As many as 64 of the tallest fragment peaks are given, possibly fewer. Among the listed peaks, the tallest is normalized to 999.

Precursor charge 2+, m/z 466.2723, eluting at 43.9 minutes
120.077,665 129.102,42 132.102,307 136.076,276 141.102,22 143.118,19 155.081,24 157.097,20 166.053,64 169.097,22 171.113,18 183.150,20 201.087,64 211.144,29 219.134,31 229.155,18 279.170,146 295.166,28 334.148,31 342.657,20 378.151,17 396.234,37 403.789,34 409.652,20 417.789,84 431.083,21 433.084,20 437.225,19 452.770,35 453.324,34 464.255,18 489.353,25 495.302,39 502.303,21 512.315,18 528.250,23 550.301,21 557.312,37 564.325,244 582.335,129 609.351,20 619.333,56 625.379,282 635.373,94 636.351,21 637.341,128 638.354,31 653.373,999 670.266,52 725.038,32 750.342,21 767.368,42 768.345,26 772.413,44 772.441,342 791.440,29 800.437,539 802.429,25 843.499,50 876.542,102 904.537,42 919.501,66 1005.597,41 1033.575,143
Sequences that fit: {"RPAAVSAFL": "high, 99%"}
Precursor mass error: +1.4 ppm
Bonds covered: 5 of 8
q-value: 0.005
Protein: Nucleotide-binding oligomerization domain-containing protein 2 (NOD2, Q9HC29)
Protein positions: 426-434
Taxon: Homo sapiens
Order taken from the database: R1-A4
Matched peaks: 653.373 -> b7, 800.437 -> b8, 772.441 -> a8, 132.102 -> y1, 625.379 -> a7, 564.325 -> b6-H2O, 279.170 -> y2, 582.335 -> b6, 495.302 -> b5, 396.234 -> b4, 169.097 -> internal PA, 141.102 -> internal PA-CO, 636.351 -> b7-NH3, 143.118 -> internal AV-CO, 171.113 -> internal AV

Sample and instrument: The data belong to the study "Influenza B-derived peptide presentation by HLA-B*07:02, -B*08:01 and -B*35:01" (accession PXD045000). Species sampled: Homo sapiens. Conditions of this sample: strain: C1R.B*07:02; material: B-lymphoblastoid cells; genotype: transfected with HLA-B*07:02; treatment: uninfected; extract: HLA class I peptides immunopurified with W6/32 antibody; fraction: pool 3. The peptides were not produced by a protease digestion step. MS/MS acquired on Q Exactive.